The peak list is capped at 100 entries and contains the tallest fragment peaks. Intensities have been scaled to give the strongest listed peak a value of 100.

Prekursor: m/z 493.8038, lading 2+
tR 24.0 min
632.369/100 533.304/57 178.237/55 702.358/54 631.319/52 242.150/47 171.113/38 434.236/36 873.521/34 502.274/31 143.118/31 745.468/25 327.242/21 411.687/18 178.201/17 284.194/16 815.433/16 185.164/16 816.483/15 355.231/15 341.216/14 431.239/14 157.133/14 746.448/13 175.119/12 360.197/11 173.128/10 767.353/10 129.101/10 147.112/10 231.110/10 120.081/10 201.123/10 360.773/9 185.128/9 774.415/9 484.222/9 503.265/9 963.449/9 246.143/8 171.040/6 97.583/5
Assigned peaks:
ion	m/z
y1+ +R	175.119
y4+ +GTT	434.236
y5+ +V	533.304
y6+ +V	632.369
y7+ +I	745.468
y8+ +A	816.483
y9+ +G	873.521
b2+ +LG	171.113
b3+ +A	242.150
b4+ +I	355.231
a2+	143.118
internal AI-CO	157.133
internal AI	185.128
internal AIV	284.194
internal GAIV	341.216
Assignment: LGAIVVGTTR (99%)
Elemental formula: C43H79N13O13
Monoisotopic mass: 985.5920 Da
Mass error: +1.0 ppm
Protein match: Uncharacterized protein (I4F81_002100, A0ACC3BP46)
Measured neutral mass: 985.593 Da

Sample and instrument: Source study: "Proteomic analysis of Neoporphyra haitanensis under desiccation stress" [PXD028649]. Sample origin: Pyropia haitanensis. Experimental condition: material: thalli; treatment: desiccation to 5% relative water content. The digestion used trypsin. Precursors were fragmented using HCD; instrument: Orbitrap Fusion Lumos.